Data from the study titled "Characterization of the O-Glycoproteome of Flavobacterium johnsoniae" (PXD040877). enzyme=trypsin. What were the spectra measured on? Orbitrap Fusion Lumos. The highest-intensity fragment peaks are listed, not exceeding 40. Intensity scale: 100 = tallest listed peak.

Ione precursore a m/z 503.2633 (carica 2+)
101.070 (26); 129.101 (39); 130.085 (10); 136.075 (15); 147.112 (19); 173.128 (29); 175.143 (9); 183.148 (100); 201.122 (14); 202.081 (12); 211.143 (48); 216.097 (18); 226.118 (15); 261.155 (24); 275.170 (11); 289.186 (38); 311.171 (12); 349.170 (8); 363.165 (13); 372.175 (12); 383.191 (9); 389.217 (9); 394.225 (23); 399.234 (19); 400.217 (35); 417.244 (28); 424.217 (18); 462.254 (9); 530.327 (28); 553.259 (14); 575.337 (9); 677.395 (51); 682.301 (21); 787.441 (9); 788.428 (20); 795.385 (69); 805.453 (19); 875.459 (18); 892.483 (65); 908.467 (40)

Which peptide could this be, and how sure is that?
PLLEEYNK, probability 0.99

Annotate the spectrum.
- 147.112: y1
- 261.155: y2
- 424.217: y3
- 553.259: y4
- 682.301: y5
- 795.385: y6
- 908.467: y7
- 211.143: b2
- 129.101: y1-H2O
- 130.085: y1-NH3
- 183.148: a2
- 372.175: LEE internal
- 136.075: immonium Y

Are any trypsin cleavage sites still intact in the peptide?
None.